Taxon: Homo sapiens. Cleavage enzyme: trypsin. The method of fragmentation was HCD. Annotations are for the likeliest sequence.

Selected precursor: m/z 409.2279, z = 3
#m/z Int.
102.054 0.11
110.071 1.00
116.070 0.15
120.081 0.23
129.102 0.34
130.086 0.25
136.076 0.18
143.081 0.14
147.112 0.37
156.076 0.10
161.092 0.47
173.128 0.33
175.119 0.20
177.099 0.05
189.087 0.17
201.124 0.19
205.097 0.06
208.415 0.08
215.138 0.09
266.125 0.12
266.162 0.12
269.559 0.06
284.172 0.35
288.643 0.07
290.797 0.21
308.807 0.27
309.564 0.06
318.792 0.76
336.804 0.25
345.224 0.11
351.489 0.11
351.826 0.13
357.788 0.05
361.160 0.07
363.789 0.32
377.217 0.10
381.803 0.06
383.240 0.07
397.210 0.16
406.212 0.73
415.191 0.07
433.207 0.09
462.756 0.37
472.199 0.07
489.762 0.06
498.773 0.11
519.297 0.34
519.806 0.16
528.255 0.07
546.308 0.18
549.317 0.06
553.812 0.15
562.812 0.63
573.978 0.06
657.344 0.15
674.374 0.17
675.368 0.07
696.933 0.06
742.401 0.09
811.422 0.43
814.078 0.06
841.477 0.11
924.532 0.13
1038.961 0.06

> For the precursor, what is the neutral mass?
1224.662 Da, obtained as 3 × (m/z − 1.00728).

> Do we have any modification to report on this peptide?
No, none to report.

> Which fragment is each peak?
147.112 y1 +K; 284.172 y2 +H; 383.240 y3 +V; 546.308 y4 +Y; 811.422 y6 +HQ; 406.212 y6 2+; 462.756 y7 2+ +L; 519.297 y8 2+ +L; 562.812 y9 2+ +S; 189.087 b2 +TS; 129.102 y1-H2O; 130.086 y1-NH3; 266.162 y2-H2O; 657.344 y5-NH3; 553.812 y9-H2O 2+; 161.092 a2; 173.128 int SL-CO; 201.124 int SL; 266.125 int HQ; 528.255 int HQYV; 110.071 imm H; 136.076 imm Y

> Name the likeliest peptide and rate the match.
- TSLLHQYVHK, 99%

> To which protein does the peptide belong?
Ras-related protein Rab-7b (RAB7B, Q96AH8), residues 22 to 31.